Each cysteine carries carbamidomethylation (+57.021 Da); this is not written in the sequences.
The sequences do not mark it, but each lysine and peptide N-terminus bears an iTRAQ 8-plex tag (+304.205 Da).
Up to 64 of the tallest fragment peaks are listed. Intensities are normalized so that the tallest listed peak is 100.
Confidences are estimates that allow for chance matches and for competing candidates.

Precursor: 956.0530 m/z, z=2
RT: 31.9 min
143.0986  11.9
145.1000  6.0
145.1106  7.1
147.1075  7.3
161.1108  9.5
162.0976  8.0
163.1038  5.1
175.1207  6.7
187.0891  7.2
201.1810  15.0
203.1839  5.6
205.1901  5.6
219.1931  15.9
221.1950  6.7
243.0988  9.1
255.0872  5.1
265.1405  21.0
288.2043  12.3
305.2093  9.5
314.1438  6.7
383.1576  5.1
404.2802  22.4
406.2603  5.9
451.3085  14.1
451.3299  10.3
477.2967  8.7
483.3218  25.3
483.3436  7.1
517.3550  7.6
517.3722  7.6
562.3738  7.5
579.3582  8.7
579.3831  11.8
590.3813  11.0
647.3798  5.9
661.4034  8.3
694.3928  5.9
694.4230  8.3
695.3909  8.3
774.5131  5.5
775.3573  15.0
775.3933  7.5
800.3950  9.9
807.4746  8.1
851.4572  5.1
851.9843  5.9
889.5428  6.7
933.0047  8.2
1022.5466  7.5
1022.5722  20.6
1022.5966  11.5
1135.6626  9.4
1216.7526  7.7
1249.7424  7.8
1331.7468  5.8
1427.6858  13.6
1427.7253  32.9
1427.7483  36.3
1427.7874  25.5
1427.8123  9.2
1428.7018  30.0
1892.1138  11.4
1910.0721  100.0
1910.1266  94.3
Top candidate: TAIAIDTILN(+0.98)QK at M+1 [30%]; else TAIAIDTILNQ(+0.98)K at M+1 [5%]
Labelled peaks (best match):
* 406.2603 = b1
* 477.2967 = b2
* 579.3831 = y2
* 590.3813 = b3
* 694.3928 = y3
* 695.3909 = y3 isotope
* 774.5131 = b5
* 807.4746 = y4
* 889.5428 = b6
* 1216.7526 = b9
* 1249.7424 = y8
* 1331.7468 = b10

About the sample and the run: Sample organism: Arachis hypogaea. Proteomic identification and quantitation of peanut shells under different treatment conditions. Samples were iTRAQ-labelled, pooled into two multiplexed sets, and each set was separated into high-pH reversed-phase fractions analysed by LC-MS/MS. Sample conditions: run type: fraction series; material: shell; extract: high-pH reversed-phase peptide fraction; itraq channels: mixed treatment conditions. Cleavage enzyme: trypsin. Data were collected on TripleTOF 5600.